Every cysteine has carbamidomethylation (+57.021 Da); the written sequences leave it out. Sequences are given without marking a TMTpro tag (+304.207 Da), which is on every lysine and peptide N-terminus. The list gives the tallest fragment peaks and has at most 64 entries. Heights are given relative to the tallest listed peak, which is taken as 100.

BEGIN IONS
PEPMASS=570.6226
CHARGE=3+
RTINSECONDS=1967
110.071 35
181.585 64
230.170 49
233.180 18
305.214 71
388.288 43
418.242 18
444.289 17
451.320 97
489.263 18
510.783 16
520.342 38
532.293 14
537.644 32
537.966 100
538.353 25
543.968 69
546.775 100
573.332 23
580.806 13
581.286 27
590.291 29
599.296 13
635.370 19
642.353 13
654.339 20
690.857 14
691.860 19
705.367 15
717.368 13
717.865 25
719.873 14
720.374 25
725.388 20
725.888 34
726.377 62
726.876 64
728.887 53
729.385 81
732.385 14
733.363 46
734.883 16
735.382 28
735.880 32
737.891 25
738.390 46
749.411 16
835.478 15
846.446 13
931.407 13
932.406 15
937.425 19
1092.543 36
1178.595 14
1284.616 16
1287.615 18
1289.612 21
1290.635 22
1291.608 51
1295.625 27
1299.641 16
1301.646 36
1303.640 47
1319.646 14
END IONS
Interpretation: RECINDS[+79.9663]K
Reliability: 99%
Mods: phosphorylation on S7 | Elemental formula: C55[13C]14H119N16[15N]4O25PS | Bonds covered: 3 of 7 | From protein: Guanylate cyclase alpha (GCalpha, Q8IHY1) | Protein positions: 2573-2580 | Stretches of unproven order: R1-N5
Fragment assignments: p-H3PO4+++ 537.966 | b6++ 546.775 | y1 451.320 | tag ion 305.214 | b3-NH3 733.363 | y2-H3PO4 520.342 | b6 1092.543 | b7-H3PO4++ 581.286 | b2-NH3 573.332 | y3-H3PO4 635.370 | b5++ 489.263 | y4-H3PO4 749.411 | b3-H2O 732.385 | b4-NH3 846.446

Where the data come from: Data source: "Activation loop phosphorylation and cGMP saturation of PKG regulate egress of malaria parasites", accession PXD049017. Organism(s): Plasmodium falciparum 3D7. Sample conditions: strain: 3D7; material: schizonts; treatment: compound 2 for 2 h then washout for 15 min; extract: phosphopeptides (SMOAC TiO2 and Fe-NTA), high pH reversed-phase fraction; tmt mix: PKG-GFP control, pkg T695A and pkg T695E lines (rapamycin treated), 3 biological x 2 technical replicates; fraction: 4. Peptides were generated by digestion with trypsin. Which instrument and fragmentation? Orbitrap Eclipse and HCD.